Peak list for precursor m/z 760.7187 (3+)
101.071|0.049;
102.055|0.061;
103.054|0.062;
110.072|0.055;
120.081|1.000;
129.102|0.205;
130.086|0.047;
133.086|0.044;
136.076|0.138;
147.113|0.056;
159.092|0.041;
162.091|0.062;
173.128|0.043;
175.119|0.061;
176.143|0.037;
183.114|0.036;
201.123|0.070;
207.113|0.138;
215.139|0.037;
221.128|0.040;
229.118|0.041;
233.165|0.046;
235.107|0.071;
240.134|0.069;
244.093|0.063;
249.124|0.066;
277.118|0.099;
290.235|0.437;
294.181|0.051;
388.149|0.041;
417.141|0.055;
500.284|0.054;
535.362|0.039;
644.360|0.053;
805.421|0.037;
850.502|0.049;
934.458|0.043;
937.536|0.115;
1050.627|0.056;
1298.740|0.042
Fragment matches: y1 +K at 147.113; y2 +F at 294.181; y4 +KL at 535.362; y7 +SVE at 850.502; y8 +S at 937.536; y9 +L at 1050.627; y11 +TF at 1298.740; b2 +FS at 235.107; y1-H2O at 129.102; y1-NH3 at 130.086; a2 at 207.113; internal VT-CO at 173.128; internal VT-H2O at 183.114; internal VT at 201.123; internal TF-CO at 221.128; internal EV at 229.118; internal DQ at 244.093; internal TF at 249.124; internal EF at 277.118; Imm-Q at 101.071; Imm-E at 102.055; Imm-F at 120.081
Match: FSDQEFEVTFLSSVEKLFK (fairly high)
Modified residues: none; Elemental formula: C107H158N22O33; Mass error: -0.8 ppm; Explained intensity: 64%; Bond coverage: 8 of 18; Protein's organism: Homo sapiens; Order not shown by the fragments: F1-S2, D3-V8, T9-F10, S13-E15, K16-L17

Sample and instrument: In terms of species, the sample is from Homo sapiens. Conditions of this sample: material: primary fibroblasts; treatment: untreated control; extract: cytoplasmic fraction; method: LC-MS/MS data-dependent, Q Exactive, label-free. Peptides were produced with trypsin as the protease. Peptides were fragmented with HCD.